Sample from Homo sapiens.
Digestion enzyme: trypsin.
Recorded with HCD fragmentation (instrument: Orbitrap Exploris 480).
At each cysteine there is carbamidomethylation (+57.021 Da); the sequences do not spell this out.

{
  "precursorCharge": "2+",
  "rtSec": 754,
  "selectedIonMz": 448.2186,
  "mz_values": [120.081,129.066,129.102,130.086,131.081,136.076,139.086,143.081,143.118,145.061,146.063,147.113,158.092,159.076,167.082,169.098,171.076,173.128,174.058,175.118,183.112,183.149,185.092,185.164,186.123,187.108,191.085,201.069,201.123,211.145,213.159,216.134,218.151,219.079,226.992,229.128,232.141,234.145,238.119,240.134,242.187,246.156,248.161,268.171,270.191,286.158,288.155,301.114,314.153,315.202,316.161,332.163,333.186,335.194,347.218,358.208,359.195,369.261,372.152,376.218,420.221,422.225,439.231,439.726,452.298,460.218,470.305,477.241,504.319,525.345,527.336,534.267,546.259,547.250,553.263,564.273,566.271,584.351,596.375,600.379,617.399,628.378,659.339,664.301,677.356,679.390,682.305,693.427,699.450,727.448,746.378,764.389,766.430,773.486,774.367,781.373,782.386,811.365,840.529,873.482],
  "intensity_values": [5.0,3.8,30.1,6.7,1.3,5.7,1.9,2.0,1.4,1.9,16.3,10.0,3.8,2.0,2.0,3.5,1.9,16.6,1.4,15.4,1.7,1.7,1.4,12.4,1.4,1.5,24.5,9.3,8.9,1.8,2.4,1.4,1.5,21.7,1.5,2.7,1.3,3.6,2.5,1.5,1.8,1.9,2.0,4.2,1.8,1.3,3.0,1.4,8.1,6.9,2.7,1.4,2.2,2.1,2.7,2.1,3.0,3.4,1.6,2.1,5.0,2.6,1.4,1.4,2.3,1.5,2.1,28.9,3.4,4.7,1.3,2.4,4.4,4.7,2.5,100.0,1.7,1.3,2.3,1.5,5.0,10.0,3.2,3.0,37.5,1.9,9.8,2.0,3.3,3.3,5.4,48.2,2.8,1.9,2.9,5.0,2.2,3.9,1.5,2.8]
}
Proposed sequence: MSISGSSAR
Estimated probability: 99%
Elemental formula: C34H62N12O14S
Calculated mass: 894.4229 Da
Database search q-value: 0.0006
Protein: Poly(U)-binding-splicing factor PUF60 (PUF60, Q9UHX1)
Location: 440-448
Protein's organism: Homo sapiens
Neutral mass: 894.423 Da
Order taken from the database: none
Labelled peaks: 564.273 [y6] | 764.389 [y8] | 677.356 [y7] | 477.241 [y5] | 191.085 [a2] | 219.079 [b2] | 173.128 [int SI-CO] | 175.118 [y1] | 201.069 [b2-H2O] | 201.123 [int SI] | 314.153 [b3-H2O] | 746.378 [y8-H2O] | 420.221 [y4] | 547.250 [y6-NH3] | 546.259 [y6-H2O] | 158.092 [y1-NH3] | 659.339 [y7-H2O] | 288.155 [int SIS] | 229.128 [y2-NH3] | 316.161 [y3-NH3] | 333.186 [y3] | 159.076 [int SA] | 246.156 [y2] | 145.061 [int SG] | 183.112 [int SI-H2O] | 460.218 [y5-NH3] | 332.163 [b3] | 131.081 [int SA-CO]